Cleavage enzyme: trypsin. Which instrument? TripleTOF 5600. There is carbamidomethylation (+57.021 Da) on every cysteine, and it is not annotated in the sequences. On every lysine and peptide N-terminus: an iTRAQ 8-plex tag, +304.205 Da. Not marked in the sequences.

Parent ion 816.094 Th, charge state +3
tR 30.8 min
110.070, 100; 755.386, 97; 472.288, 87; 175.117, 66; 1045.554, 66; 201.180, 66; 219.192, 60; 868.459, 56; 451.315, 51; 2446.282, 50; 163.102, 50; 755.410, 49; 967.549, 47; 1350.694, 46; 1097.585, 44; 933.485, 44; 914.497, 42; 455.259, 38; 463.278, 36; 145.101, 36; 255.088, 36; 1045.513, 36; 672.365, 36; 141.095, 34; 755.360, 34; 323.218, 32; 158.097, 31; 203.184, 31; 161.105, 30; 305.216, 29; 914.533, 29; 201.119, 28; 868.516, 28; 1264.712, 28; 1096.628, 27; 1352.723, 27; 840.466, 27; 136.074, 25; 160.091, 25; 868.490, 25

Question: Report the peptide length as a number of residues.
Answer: The peptide is 19 residues long.

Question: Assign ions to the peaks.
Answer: y1 +R (175.117) | y4 +PSI (472.288) | y6 +AE (672.365) | y8 +EL (914.497) | y9 +M (1045.554) | y12 +PAH (1350.694) | b2 +TG (463.278) | b4 +YE (755.386) | b5 +I (868.459) | b6 +V (967.549) | y4-17 (455.259) | imm(H) (110.070) | imm(Y) (136.074)

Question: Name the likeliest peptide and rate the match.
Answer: TGYEIVEPAHMELAEPSIR (99%)

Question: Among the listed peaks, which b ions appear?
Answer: b2, b4, b5 and b6.

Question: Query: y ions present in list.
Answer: y1, y4, y6, y8, y9 and y12.